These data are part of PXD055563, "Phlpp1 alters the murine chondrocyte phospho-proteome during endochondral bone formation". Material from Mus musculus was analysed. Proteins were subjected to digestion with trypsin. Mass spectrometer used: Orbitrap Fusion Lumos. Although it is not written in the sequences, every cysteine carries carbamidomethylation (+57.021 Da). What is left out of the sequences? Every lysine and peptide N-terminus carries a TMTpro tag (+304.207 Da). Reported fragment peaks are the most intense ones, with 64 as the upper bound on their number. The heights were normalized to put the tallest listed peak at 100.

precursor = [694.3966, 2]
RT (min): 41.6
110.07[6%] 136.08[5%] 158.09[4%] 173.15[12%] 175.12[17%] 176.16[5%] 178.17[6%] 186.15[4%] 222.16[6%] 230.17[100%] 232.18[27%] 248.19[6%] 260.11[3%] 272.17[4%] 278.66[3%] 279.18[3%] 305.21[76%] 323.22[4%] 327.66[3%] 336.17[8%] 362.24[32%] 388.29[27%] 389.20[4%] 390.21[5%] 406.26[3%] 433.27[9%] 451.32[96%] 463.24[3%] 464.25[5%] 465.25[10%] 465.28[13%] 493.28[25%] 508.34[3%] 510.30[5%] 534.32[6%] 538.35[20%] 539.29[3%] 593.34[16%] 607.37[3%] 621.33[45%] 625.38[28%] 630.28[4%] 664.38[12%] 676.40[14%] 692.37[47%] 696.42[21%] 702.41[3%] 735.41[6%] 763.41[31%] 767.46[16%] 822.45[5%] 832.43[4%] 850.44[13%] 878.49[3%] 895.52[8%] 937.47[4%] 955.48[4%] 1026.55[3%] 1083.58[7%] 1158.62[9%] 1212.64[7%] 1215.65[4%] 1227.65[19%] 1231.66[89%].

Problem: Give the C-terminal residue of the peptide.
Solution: Lysine (K).

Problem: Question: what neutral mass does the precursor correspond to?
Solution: 1386.779 Da, the result of (m/z minus 1.00728) times 2.

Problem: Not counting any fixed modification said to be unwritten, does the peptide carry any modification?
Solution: Negative.

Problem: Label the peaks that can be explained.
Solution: 260.11 int. MQ; 305.21 tag ion; 362.24 b1; 451.32 y1; 465.28 a2; 493.28 b2; 538.35 y2; 593.34 a3; 607.37 y3-H2O; 621.33 b3; 625.38 y3; 664.38 a4; 692.37 b4; 696.42 y4; 735.41 a5; 763.41 b5; 767.46 y5; 822.45 a6; 832.43 b6-H2O; 850.44 b6; 878.49 y6-NH3; 895.52 y6; 937.47 b7; 1026.55 y7

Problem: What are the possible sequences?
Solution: GMQAASSK
Match confidence: near certain, 99%

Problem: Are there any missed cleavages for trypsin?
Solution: No missed cleavages.

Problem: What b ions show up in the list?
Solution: b1, b2, b3, b4, b5, b6 and b7.